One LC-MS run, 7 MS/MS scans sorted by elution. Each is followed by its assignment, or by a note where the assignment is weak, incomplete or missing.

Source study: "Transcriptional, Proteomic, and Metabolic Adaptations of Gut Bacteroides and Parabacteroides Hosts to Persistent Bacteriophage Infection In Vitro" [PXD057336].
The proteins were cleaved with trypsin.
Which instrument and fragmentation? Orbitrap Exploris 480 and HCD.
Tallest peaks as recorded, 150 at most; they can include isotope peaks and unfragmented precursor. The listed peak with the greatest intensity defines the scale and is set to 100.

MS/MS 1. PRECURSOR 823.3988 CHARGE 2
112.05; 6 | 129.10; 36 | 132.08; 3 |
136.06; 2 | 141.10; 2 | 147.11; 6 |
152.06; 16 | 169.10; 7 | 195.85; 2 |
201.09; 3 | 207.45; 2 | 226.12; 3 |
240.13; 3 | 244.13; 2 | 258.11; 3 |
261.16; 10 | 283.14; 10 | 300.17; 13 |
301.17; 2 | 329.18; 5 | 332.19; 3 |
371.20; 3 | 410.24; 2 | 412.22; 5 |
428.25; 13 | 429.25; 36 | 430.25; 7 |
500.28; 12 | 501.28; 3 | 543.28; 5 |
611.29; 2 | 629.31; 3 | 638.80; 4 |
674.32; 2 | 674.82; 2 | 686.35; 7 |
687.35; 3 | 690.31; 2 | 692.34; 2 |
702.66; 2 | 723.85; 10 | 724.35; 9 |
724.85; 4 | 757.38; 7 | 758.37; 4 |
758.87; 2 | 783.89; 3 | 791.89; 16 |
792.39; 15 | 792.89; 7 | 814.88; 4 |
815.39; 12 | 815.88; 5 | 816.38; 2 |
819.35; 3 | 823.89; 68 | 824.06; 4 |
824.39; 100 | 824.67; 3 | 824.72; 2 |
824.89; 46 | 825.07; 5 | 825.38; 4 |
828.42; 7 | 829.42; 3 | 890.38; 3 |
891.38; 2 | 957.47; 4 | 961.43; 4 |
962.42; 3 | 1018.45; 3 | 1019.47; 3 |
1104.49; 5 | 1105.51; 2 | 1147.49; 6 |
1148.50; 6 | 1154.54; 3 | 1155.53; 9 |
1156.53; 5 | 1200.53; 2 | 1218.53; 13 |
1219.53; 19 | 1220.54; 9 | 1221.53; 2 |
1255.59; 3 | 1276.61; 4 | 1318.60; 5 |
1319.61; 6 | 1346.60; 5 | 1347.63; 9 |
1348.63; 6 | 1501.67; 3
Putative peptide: AEKIDMEAAGEAPANK at M+1
Assignment confidence: very strong, 99%
Bonds covered: 11 of 15; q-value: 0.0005
Assigned peaks: 129.10 is y1-H2O+; 147.11 is y1+; 201.09 is b2+; 240.13 is internal-APA; 244.13 is y2-NH3+; 258.11 is internal-AGE; 261.16 is y2+; 283.14 is internal-PAN; 329.18 is b3+; 332.19 is y3+; 412.22 is y4-NH3+; 429.25 is y4+; 430.25 is y4+ iso1; 500.28 is y5+; 501.28 is y5+ iso1; 686.35 is y7+; 687.35 is y7+ iso1; 757.38 is y8+; 828.42 is y9+; 829.42 is y9+ iso1; 957.47 is y10+

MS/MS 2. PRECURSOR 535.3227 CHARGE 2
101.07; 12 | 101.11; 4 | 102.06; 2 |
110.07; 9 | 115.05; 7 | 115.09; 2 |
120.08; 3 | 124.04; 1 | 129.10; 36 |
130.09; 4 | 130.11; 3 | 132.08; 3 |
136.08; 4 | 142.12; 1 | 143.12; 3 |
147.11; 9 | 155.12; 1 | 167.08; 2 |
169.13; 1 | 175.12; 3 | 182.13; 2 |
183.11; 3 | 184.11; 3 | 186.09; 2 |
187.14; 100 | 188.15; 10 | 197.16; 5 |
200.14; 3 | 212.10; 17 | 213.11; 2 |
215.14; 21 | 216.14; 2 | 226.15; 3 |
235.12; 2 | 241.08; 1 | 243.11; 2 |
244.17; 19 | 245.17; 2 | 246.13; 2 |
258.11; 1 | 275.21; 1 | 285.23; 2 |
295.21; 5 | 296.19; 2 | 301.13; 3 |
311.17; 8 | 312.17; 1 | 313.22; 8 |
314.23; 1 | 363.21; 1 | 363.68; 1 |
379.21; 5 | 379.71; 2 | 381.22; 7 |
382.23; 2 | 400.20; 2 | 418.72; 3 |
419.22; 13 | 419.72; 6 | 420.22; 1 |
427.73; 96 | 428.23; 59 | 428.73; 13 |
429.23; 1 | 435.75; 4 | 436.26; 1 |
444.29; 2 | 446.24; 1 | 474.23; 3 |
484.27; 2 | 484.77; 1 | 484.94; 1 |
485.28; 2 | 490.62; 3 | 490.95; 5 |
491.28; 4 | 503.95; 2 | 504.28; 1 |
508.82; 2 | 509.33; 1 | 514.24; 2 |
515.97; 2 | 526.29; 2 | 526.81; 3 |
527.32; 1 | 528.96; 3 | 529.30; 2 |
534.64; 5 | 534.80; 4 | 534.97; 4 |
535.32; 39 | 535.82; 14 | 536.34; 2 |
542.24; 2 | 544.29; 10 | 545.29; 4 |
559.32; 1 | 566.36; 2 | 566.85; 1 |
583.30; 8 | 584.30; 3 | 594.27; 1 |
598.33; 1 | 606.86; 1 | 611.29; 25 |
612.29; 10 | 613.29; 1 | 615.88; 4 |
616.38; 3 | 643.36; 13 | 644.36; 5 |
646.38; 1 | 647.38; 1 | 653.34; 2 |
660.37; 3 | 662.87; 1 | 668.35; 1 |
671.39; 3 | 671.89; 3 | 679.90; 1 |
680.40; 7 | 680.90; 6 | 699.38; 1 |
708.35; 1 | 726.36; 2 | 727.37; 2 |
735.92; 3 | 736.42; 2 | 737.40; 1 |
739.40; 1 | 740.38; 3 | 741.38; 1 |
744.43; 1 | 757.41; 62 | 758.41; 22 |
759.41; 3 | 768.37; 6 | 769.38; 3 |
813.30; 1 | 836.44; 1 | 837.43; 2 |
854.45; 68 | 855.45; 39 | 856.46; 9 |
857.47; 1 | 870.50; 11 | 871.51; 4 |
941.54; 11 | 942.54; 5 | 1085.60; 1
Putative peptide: KALPTDVVAR
Assignment confidence: very strong, 99%
Bonds covered: 8 of 9; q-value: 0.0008
Assigned peaks: 101.11 is a1+; 175.12 is y1+; 182.13 is b2-H2O+; 183.11 is b2-NH3+; 200.14 is b2+; 285.23 is a3+; 295.21 is b3-H2O+; 296.19 is b3-NH3+; 313.22 is b3+; 314.23 is b3+ iso1; 363.21 is b7++; 379.21 is y7++; 379.71 is y7++ iso1; 435.75 is y8++; 436.26 is y8++ iso1; 444.29 is y4+; 526.81 is p-NH3++; 535.32 is p++; 535.82 is p++ iso1; 559.32 is y5+; 660.37 is y6+; 757.41 is y7+; 758.41 is y7+ iso1; 870.50 is y8+; 871.51 is y8+ iso1; 941.54 is y9+; 942.54 is y9+ iso1

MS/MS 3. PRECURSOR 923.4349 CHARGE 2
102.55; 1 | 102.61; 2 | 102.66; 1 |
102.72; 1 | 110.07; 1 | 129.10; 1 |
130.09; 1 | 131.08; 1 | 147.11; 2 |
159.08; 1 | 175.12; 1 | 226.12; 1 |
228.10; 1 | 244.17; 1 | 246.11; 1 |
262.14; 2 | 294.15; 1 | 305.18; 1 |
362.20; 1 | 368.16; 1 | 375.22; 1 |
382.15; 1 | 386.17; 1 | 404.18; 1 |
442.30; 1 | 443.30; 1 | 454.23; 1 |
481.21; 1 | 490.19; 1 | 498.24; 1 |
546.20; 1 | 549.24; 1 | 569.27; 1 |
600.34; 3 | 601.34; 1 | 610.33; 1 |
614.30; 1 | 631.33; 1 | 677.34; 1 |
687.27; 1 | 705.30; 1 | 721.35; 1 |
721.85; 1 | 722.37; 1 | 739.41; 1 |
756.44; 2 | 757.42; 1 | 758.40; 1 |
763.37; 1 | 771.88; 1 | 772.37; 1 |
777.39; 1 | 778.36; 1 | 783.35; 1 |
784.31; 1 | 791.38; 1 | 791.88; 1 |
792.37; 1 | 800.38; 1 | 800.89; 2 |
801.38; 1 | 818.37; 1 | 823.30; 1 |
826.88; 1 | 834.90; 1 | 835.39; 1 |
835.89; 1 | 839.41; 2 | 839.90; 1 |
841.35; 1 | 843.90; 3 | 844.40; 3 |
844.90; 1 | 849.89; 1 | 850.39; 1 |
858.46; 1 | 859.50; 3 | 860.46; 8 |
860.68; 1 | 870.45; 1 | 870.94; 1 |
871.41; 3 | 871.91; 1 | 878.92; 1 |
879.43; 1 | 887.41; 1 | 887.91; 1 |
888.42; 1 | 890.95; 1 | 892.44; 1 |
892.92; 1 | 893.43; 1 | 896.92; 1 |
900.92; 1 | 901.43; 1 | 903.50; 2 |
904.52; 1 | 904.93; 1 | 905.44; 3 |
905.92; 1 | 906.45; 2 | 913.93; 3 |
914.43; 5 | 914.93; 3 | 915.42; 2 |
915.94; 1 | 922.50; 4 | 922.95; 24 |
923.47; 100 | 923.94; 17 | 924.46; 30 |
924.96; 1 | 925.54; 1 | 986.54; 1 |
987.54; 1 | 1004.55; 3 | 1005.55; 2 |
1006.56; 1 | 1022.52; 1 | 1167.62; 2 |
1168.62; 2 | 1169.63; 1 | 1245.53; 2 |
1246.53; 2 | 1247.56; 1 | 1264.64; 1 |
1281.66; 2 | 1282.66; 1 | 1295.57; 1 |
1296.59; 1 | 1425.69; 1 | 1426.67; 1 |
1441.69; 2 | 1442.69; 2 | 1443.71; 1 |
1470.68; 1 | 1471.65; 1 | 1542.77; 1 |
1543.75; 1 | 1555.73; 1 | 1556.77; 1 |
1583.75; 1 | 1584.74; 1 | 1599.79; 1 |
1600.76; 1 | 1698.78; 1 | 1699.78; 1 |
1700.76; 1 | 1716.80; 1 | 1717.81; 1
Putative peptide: ASSGTC[Carbamidomethyl]NYTFRPQLDK at M+1
Assignment confidence: very strong, 99%
Bonds covered: 14 of 15; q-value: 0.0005
Assigned peaks: 129.10 is y1-H2O+; 130.09 is y1-NH3+; 131.08 is a2+; 147.11 is y1+; 159.08 is b2+; 226.12 is internal-PQ; 228.10 is b3-H2O+; 246.11 is b3+; 262.14 is y2+; 375.22 is y3+; 386.17 is b5-H2O+; 404.18 is b5+; 454.23 is internal-PQLD; 546.20 is b6-H2O+; 600.34 is y5+; 601.34 is y5+ iso1; 721.35 is y11++; 721.85 is y11++ iso1; 739.41 is y6-NH3+; 756.44 is y6+; 763.37 is y12-NH3++; 771.88 is y12++; 783.35 is b14-H2O++; 791.38 is y13-H2O++; 791.88 is y13-NH3++; 792.37 is b14++; 800.38 is y13++; 823.30 is b8-H2O+; 834.90 is y14-H2O++; 835.39 is y14-NH3++; 835.89 is y14-NH3++ iso1; 841.35 is b15-NH3++; 843.90 is y14++; 844.40 is y14++ iso1; 844.90 is y14++ iso2; 849.89 is b15++; 850.39 is b15++ iso1; 878.92 is y15-NH3++; 887.41 is y15++; 887.91 is y15++ iso1; 888.42 is y15++ iso2; 903.50 is y7+; 913.93 is p-H2O++; 914.43 is p-NH3++; 914.93 is p-NH3++ iso1; 915.42 is p-NH3++ iso2; 986.54 is y8-H2O+; 987.54 is y8-NH3+; 1004.55 is y8+; 1005.55 is y8+ iso1; 1006.56 is y8+ iso2; 1167.62 is y9+; 1168.62 is y9+ iso1; 1169.63 is y9+ iso2; 1245.53 is b11+; 1246.53 is b11+ iso1; 1264.64 is y10-NH3+; 1281.66 is y10+; 1282.66 is y10+ iso1; 1441.69 is y11+; 1442.69 is y11+ iso1; 1555.73 is a14+; 1583.75 is b14+; 1584.74 is b14+ iso1; 1599.79 is y13+; 1698.78 is b15+; 1699.78 is b15+ iso1

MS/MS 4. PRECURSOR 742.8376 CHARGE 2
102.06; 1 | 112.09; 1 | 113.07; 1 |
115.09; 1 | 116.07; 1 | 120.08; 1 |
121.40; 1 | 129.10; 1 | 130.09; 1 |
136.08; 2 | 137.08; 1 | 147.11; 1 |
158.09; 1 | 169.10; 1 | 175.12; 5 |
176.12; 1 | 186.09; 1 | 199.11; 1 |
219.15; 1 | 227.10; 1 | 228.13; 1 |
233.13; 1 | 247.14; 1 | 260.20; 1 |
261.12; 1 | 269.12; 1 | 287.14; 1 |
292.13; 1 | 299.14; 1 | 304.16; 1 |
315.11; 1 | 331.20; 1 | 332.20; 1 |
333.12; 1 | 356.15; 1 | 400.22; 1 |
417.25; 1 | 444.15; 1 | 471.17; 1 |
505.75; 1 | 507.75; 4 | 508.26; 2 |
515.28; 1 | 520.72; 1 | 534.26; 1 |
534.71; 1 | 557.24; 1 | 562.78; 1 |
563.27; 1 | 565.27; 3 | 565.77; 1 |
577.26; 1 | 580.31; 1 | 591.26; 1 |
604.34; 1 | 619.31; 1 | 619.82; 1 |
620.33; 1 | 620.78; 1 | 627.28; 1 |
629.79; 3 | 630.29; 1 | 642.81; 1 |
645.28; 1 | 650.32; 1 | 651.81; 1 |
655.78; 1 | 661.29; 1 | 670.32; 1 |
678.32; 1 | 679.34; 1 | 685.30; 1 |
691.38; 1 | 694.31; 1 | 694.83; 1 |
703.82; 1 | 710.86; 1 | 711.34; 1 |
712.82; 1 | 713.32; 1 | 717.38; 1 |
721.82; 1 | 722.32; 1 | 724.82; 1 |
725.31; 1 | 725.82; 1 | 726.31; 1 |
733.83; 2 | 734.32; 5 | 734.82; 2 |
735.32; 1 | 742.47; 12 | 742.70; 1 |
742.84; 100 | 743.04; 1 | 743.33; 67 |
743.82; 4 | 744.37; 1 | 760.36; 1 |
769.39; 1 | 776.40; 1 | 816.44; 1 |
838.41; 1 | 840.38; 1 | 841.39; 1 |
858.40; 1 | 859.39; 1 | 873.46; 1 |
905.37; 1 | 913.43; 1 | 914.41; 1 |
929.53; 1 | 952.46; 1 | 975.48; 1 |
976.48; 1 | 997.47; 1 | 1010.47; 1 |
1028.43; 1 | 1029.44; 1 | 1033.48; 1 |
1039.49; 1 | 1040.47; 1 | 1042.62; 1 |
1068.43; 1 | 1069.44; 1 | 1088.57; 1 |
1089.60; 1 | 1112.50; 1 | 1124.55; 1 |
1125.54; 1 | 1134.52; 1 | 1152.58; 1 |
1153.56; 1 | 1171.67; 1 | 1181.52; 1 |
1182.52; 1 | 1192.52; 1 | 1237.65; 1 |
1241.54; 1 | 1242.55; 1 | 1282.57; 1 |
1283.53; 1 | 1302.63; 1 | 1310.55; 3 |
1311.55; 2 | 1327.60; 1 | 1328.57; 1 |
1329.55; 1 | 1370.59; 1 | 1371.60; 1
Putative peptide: PEEDRDYYLER
Assignment confidence: very strong, 99%
Bonds covered: 9 of 10; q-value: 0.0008
Assigned peaks: 102.06 is E immonium; 112.09 is R-NH3 immonium; 136.08 is Y immonium; 137.08 is Y immonium iso1; 158.09 is y1-NH3+; 175.12 is y1+; 176.12 is y1+ iso1; 199.11 is a2+; 227.10 is b2+; 287.14 is y2-NH3+; 304.16 is y2+; 356.15 is b3+; 400.22 is y3-NH3+; 417.25 is y3+; 471.17 is b4+; 507.75 is y7++; 508.26 is y7++ iso1; 534.71 is b8++; 565.27 is y8++; 565.77 is y8++ iso1; 580.31 is y4+; 591.26 is b9++; 620.78 is y9-H2O++; 627.28 is b5+; 629.79 is y9++; 630.29 is y9++ iso1; 655.78 is b10++; 685.30 is y10-H2O++; 694.31 is y10++; 733.83 is p-H2O++; 734.32 is p-NH3++; 734.82 is p-NH3++ iso1; 742.84 is p++; 743.33 is p++ iso1; 840.38 is y6-H2O+; 841.39 is y6-H2O+ iso1; 858.40 is y6+; 905.37 is b7+; 997.47 is y7-NH3+; 1068.43 is b8+; 1069.44 is b8+ iso1; 1112.50 is y8-NH3+; 1181.52 is b9+; 1182.52 is b9+ iso1; 1241.54 is y9-NH3+; 1310.55 is b10+; 1311.55 is b10+ iso1; 1370.59 is y10-NH3+; 1371.60 is y10-NH3+ iso1

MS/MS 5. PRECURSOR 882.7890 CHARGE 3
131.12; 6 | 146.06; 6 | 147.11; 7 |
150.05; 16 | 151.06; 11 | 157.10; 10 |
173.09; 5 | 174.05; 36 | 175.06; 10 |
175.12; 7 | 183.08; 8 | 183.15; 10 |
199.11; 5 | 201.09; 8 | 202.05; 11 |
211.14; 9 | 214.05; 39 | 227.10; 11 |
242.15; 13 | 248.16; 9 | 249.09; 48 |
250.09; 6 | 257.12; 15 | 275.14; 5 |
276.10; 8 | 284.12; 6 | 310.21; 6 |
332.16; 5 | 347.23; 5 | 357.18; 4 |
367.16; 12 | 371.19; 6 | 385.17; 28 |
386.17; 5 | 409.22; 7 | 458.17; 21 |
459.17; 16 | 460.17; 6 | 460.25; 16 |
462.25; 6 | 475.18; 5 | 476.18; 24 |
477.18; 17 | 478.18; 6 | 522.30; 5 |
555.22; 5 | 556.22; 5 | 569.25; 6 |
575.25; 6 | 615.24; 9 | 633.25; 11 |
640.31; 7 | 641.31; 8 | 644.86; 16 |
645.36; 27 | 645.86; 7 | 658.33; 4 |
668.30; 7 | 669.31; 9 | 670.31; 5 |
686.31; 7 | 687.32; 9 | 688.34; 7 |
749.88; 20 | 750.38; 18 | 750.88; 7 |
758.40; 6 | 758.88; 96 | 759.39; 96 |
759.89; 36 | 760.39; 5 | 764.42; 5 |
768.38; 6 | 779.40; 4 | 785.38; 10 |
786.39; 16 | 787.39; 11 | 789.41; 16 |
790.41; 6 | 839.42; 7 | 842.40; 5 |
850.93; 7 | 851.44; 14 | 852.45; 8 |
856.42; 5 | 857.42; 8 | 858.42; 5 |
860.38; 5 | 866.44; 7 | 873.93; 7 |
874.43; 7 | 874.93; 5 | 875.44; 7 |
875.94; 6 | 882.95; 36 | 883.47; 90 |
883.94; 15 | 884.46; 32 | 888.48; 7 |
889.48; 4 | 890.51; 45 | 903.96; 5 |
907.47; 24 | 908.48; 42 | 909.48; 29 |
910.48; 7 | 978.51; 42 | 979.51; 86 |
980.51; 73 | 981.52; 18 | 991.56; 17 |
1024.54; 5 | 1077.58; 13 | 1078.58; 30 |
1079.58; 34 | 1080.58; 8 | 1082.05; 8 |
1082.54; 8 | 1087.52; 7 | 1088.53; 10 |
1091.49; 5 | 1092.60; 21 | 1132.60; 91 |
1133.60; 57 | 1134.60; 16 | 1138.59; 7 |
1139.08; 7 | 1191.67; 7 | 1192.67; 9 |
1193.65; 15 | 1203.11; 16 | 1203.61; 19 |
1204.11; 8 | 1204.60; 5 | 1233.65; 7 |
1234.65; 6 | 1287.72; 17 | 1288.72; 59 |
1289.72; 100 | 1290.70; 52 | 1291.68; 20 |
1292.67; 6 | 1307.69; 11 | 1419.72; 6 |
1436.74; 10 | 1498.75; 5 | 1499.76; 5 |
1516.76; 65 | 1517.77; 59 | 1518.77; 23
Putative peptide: no confident match

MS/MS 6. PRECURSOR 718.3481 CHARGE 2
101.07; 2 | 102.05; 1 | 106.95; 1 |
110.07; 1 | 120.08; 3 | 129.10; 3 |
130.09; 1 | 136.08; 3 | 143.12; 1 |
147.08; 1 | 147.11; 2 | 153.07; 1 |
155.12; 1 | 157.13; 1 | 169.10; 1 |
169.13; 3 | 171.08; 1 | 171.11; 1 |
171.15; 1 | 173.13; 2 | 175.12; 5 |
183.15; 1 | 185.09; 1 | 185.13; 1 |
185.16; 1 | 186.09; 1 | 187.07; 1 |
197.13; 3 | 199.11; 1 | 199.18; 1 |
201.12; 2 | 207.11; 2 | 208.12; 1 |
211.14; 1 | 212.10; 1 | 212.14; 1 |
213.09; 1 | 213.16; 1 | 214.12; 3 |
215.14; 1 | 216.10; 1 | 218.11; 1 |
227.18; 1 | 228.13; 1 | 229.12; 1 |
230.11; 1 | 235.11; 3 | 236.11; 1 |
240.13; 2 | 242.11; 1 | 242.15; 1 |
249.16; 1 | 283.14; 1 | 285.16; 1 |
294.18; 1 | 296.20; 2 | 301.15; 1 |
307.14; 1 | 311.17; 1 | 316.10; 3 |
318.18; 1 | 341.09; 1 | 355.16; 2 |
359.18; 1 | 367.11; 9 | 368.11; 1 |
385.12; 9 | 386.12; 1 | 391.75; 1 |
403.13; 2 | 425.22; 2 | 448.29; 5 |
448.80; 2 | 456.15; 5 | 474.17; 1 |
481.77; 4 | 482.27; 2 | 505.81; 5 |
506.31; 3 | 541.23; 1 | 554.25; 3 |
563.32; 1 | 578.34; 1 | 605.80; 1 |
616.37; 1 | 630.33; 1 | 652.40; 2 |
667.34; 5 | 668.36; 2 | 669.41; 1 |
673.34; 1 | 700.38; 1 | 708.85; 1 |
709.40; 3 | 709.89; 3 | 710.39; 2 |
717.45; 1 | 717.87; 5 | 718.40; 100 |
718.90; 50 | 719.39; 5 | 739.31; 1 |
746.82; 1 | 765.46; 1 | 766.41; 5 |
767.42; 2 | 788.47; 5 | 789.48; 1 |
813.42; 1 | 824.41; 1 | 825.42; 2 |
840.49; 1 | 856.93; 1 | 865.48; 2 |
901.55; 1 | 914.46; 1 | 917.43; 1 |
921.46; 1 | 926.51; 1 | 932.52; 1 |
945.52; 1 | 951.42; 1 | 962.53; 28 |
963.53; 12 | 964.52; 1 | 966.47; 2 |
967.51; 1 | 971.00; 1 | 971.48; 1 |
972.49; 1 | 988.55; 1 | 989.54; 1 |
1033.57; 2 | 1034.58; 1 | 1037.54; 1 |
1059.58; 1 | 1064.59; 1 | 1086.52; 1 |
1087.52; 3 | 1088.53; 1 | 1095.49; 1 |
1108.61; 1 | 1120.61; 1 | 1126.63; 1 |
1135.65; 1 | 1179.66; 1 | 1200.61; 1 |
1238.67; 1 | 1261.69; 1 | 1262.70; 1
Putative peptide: C[Pyro-carbamidomethyl]ATSAPVVLESYR
Assignment confidence: moderate, 70%
Assigned peaks: 102.05 is E immonium; 136.08 is Y immonium; 175.12 is y1+; 296.20 is internal-PVV; 316.10 is b3+; 385.12 is b4-H2O+; 386.12 is b4-H2O+ iso1; 403.13 is b4+; 425.22 is y3+; 456.15 is b5-H2O+; 474.17 is b5+; 481.77 is y8++; 482.27 is y8++ iso1; 554.25 is y4+; 667.34 is y5+; 766.41 is y6+; 767.42 is y6+ iso1; 865.48 is y7+; 962.53 is y8+; 963.53 is y8+ iso1; 1033.57 is y9+; 1034.58 is y9+ iso1; 1120.61 is y10+

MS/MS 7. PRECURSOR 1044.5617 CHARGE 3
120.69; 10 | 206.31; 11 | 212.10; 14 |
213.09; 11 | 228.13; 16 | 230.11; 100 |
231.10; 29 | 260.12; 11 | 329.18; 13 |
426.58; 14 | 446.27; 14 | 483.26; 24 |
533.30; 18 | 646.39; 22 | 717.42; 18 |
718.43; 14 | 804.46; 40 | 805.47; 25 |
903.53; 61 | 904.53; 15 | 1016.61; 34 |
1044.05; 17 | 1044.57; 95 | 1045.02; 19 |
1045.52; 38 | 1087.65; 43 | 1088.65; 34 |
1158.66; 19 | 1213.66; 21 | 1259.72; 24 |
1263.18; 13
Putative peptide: VQTATPTQTTAIGSLSGQETAAIVSAISAVTR at M+1
Assignment confidence: strong, 90%
Bonds covered: 12 of 31; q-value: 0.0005
Assigned peaks: 212.10 is internal-QT-H2O; 213.09 is internal-ET-H2O; 228.13 is b2+; 230.11 is internal-QT; 231.10 is internal-ET; 329.18 is b3+; 446.27 is y4+; 483.26 is b5-H2O+; 533.30 is y5+; 646.39 is y6+; 717.42 is y7+; 718.43 is y7+ iso1; 804.46 is y8+; 903.53 is y9+; 904.53 is y9+ iso1; 1016.61 is y10+; 1087.65 is y11+; 1088.65 is y11+ iso1; 1213.66 is b12+; 1259.72 is y13+